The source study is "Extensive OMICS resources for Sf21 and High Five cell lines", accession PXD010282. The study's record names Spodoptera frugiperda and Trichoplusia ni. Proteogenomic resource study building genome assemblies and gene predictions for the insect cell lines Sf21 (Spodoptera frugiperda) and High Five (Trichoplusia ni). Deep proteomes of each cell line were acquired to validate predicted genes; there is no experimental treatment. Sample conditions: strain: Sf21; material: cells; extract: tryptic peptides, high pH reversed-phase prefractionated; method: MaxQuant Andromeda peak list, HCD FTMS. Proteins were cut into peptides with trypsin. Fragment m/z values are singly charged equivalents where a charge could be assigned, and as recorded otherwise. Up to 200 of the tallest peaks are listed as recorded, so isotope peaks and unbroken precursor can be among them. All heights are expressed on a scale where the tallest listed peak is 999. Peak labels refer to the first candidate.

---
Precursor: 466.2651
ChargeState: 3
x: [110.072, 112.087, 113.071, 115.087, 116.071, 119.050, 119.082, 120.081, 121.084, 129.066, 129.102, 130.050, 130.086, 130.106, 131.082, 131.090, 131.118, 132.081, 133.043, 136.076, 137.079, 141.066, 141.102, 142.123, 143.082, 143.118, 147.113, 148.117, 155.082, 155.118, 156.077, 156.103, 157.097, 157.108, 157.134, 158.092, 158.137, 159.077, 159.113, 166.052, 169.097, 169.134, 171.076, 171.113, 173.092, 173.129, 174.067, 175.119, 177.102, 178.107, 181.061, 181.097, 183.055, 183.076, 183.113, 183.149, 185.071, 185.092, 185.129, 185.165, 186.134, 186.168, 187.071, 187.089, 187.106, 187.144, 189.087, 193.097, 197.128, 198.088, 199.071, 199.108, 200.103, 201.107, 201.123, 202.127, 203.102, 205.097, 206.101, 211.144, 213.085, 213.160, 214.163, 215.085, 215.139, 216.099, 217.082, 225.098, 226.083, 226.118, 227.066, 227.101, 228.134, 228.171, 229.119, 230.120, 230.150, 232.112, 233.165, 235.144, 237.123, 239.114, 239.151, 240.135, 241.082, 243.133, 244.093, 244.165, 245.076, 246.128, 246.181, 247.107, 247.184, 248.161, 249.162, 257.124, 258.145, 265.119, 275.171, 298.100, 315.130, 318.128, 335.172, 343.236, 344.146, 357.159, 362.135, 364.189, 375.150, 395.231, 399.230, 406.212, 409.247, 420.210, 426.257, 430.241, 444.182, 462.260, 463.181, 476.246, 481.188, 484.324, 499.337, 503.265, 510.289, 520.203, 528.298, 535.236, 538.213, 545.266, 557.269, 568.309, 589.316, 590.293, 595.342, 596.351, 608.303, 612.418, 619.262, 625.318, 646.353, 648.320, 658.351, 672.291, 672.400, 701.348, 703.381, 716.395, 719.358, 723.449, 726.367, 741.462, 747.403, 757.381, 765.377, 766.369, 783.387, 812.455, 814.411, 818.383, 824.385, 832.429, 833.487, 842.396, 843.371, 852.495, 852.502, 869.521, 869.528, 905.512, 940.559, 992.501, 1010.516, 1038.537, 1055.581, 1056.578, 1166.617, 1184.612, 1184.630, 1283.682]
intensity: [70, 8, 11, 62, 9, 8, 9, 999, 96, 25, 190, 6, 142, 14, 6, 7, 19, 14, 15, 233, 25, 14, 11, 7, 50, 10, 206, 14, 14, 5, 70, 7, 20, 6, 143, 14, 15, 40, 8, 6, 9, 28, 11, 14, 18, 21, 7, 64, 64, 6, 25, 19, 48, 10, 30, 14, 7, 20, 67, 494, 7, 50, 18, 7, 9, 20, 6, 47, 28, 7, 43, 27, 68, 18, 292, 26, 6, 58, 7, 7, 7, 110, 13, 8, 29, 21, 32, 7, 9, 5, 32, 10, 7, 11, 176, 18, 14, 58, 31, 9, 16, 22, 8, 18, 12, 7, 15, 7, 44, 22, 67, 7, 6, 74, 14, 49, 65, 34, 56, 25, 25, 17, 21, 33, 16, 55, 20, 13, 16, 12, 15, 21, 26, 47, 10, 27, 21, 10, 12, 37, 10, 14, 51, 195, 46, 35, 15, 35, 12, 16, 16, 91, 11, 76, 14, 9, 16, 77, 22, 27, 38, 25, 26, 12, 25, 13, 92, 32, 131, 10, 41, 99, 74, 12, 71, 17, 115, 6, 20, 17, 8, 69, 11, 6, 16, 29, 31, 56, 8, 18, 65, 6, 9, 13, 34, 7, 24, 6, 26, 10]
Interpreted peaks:
- 147.113: y1 +K
- 246.181: y2 +V
- 343.236: y3 +P
- 499.337: y4 +R
- 612.418: y5 +I
- 741.462: y6 +E
- 869.521: y7 +Q
- 940.559: y8 +A
- 1055.581: y9 +D
- 528.298: y9(2+)
- 1184.630: y10 +E
- 213.160: b2 +LV
- 129.102: y1-H2O
- 130.086: y1-NH3
- 228.171: y2-H2O
- 723.449: y6-H2O
- 852.495: y7-NH3
- 426.257: y7-H2O(2+)
- 1166.617: y10-H2O
- 185.165: a2
- 315.130: int DAQ
- 344.146: int VED
- 112.087: R-NH3 immonium
- 130.106: y1-H2O 13C
- 131.090: y1-NH3 13C
- 148.117: y1 13C
- 186.168: a2 13C
- 214.163: b2 13C
- 247.184: y2 13C
- 1056.578: y9 13C
First choice: LVEDAQEIRPVK
Confidence: 99%
Modifications: none
Formula: C61H105N17O20
Calculated monoisotopic mass: 1395.7722 Da
Precursor error: +0.9 ppm
Backbone bonds with an ion: 10 of 11
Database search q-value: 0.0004